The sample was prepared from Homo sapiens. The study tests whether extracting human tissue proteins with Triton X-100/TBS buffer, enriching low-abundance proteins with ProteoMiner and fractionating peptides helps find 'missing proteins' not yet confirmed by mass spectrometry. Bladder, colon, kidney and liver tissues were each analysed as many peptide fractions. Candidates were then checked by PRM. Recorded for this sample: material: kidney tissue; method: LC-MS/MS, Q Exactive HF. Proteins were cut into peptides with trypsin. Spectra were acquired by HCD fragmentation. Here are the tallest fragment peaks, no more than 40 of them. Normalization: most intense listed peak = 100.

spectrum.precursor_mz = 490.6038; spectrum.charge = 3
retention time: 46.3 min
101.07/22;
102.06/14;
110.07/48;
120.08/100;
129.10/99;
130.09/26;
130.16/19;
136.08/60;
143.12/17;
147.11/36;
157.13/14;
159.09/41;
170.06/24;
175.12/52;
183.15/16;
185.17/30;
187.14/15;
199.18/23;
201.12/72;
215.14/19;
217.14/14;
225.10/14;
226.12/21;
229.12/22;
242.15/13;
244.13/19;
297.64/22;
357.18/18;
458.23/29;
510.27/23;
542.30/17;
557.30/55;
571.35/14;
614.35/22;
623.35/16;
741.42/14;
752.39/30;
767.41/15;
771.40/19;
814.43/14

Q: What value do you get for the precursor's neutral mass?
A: With 1.00728 as the proton mass, (m/z − 1.00728) × 3 = 1468.790 Da.

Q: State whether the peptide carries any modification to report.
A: Yes; deamidation on N1.

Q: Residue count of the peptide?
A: 13 residues.

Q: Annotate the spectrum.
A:
  101.07 Q immonium
  110.07 H immonium
  129.10 y1-H2O+
  130.09 y1-NH3+
  147.11 y1+
  226.12 b2-H2O+
  244.13 b2+
  357.18 LQD internal
  458.23 y4+
  557.30 y5+
  571.35 b5+
  771.40 y7+
  814.43 b7+

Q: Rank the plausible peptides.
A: N(+0.98)KITLQDVVSHSK, 98%

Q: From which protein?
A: Ras GTPase-activating-like protein IQGAP1 (IQGAP1, P46940), residues 923 to 935.